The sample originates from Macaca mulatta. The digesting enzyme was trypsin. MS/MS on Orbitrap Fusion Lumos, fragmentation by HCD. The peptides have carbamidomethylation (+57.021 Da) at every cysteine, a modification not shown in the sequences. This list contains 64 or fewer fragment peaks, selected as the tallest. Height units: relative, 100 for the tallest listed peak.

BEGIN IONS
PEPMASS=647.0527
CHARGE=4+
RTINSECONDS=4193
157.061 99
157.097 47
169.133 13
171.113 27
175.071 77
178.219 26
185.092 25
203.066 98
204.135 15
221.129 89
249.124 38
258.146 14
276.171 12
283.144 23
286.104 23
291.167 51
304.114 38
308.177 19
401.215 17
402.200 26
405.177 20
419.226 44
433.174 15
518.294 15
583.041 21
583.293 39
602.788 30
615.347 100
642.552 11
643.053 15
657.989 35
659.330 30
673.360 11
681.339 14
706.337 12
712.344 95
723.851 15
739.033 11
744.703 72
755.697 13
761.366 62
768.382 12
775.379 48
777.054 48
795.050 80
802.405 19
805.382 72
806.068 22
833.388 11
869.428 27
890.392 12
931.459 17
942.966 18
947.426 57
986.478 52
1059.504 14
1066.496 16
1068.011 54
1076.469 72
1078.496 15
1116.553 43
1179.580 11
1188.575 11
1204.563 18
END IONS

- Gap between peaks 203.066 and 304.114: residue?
  The spacing comes out at 101.048. That corresponds to threonine (T), residue mass 101.048.

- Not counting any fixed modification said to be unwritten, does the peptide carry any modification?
  Negative.

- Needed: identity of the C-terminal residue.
  Lysine (K).

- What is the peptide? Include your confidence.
  1. SDTFYSFKYEIKEGDCPVQSGK 99%

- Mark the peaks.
  y6 615.347, b2 203.066, y18 3+ 712.344, internal-TF-CO 221.129, y20 3+ 795.050, a2 175.071, y14 2+ 805.382, y10 1076.469, y19 3+ 761.366, y9 947.426, y18 2+ 1068.011, y17 2+ 986.478, y3 291.167, y7 775.379, y4 419.226, b3 304.114, internal-TF 249.124, y17 3+ 657.989, y12 2+ 659.330, y11 2+ 602.788, y15 2+ 869.428, b3-H2O 286.104, y6 2+ 308.177, y16 2+ 942.966, y11 1204.563, y4-H2O 401.215, b4-H2O 433.174, y13 2+ 723.851, y5 518.294, y2 204.135, internal-KE 258.146, y18-NH3 2+ 1059.504, internal-FK 276.171, y21 3+ 833.388, precursor-H2O 4+ 642.552

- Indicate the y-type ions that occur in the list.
  y2, y3, y4, y5, y6, y7, y9, y10, y11, y12, y13, y14, y15, y16, y17, y18, y19, y20 and y21.